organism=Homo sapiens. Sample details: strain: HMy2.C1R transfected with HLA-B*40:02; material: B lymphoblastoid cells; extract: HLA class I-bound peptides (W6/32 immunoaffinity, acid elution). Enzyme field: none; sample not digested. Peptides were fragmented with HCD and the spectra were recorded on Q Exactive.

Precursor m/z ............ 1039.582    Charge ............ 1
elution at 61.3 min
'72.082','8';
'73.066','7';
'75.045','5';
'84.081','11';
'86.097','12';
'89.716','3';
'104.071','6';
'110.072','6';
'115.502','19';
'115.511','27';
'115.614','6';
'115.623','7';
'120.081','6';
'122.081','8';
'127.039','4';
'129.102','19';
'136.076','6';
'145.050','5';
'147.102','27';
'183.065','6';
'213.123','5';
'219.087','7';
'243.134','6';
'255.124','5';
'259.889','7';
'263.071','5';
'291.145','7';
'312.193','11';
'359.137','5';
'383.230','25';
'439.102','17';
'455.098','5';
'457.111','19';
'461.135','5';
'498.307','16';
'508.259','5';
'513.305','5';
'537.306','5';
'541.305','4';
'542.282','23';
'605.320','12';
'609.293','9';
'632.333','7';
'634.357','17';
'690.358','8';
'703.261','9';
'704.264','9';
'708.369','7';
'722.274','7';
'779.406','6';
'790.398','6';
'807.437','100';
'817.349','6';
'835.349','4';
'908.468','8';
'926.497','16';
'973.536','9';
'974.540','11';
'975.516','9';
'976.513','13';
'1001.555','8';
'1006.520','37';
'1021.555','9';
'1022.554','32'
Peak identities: imm(V) = 72.082; imm(L/I) = 86.097; b4 = 498.307; y5 = 542.282; b7-NH3 = 790.398; b7 = 807.437; b8 = 908.468; parent-H2O = 1021.555; parent-NH3 = 1022.554
Match: RELVPPDTL (90%)
Theoretical neutral mass: 1038.5710 Da
Bond coverage: 3 of 8
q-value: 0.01
From protein: Rho guanine nucleotide exchange factor 1 (ARHGEF1, Q92888)
Measured neutral mass: 1038.575 Da
Order taken from the database: R1-V4, P5-D7